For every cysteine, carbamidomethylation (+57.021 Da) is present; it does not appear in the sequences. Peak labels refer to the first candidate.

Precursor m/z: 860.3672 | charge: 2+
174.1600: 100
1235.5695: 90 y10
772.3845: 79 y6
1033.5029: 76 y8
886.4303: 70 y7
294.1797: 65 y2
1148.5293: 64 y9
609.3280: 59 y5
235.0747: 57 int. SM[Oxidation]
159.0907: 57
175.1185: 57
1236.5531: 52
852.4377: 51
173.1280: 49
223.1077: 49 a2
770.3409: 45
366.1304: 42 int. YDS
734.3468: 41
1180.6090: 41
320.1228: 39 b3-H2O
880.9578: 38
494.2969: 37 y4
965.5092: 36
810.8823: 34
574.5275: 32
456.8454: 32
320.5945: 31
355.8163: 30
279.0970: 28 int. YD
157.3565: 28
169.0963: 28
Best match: YSSM[Oxidation]SDFNYDSIFK
Probability correct: 0.99
Precursor error: +3.7 ppm; Intensity explained: 49%; Backbone bonds with an ion: 8 of 13; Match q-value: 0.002; Precursor neutral mass: 1718.720 Da; Stretches of unproven order: Y1-M4, S11-I12, F13-K14

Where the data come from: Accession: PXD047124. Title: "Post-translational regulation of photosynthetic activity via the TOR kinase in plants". organism=Nicotiana benthamiana. Conditions of this sample: material: leaf; treatment: biotin labelling; time: 30 min; extract: streptavidin enrichment of biotinylated proteins. Peptides were produced with trypsin as the protease. For these measurements the instrument was Q Exactive and fragmentation was done by HCD.